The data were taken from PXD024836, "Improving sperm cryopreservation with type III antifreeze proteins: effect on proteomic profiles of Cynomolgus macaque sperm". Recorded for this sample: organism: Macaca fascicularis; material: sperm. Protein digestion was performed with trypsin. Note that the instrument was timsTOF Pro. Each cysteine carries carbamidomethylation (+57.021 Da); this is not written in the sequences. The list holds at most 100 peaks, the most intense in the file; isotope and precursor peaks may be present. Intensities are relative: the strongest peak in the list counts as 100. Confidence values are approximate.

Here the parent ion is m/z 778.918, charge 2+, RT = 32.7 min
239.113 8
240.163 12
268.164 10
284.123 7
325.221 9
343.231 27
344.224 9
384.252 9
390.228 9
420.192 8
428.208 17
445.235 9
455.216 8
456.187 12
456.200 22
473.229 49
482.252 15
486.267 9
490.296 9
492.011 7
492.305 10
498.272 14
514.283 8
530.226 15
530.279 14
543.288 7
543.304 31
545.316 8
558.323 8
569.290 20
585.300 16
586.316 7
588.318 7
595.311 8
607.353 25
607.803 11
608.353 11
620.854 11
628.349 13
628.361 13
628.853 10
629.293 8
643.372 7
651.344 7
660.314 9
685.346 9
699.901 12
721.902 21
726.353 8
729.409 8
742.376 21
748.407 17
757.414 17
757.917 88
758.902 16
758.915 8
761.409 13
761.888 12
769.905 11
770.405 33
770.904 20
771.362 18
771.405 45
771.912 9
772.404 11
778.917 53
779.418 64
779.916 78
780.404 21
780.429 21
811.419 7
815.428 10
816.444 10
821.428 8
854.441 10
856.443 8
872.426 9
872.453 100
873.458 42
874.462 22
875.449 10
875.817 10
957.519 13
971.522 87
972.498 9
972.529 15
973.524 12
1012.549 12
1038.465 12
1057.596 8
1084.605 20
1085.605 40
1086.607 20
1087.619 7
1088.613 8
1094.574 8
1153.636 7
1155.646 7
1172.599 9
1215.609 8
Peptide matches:
#1 DSVK(carb)IVGSTHFPVK | 0.90
Elemental formula: C70H113N19O21
Calculated mass: 1555.8358 Da
Matched intensity: 45%
Cleavages seen: 7 of 13
Fragment ions: 284.12 [b3-H2O] | 325.22 [y3-H2O] | 343.23 [y3] | 445.24 [a4] | 455.22 [b4-H2O] | 456.20 [b4-NH3] | 473.23 [b4] | 486.27 [y9^2] | 490.30 [y4] | 558.32 [a5] | 569.29 [b5-NH3] | 586.32 [b5] | 607.80 [b11^2] | 628.36 [y11^2] | 769.91 [prec-H2O^2] | 770.41 [prec-NH3^2] | 770.90 [prec-NH3^2 M+1] | 778.92 [prec^2] | 779.42 [prec^2 M+1] | 779.92 [prec^2 M+2] | 811.42 [b8-H2O] | 815.43 [y7] | 854.44 [y8-H2O] | 872.45 [y8] | 873.46 [y8 M+1] | 874.46 [y8 M+2] | 971.52 [y9] | 972.53 [y9 M+1] | 973.52 [y9 M+2] | 1084.61 [y10]